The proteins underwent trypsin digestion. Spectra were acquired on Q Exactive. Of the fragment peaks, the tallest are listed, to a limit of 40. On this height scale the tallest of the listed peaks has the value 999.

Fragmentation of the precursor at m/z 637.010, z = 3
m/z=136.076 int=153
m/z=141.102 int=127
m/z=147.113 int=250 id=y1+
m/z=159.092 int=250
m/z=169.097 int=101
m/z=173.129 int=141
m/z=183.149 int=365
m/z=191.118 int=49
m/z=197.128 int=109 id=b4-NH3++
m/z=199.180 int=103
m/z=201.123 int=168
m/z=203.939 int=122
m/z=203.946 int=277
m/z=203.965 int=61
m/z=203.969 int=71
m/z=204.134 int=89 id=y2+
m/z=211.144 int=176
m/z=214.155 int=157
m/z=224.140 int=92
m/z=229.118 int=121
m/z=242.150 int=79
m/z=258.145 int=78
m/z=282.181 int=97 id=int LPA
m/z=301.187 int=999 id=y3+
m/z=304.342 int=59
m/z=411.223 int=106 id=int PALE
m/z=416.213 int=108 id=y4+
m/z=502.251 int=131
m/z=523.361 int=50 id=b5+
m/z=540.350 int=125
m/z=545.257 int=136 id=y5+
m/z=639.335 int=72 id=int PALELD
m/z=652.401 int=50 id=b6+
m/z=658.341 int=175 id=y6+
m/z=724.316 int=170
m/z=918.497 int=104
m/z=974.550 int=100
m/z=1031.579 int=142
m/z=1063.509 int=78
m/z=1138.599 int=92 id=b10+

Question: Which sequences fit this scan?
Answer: KLPALELDEELIEDPGK (almost certain, 99%)

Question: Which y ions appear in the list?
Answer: y1, y2, y3, y4, y5 and y6.

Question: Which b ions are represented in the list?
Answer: b5, b6 and b10.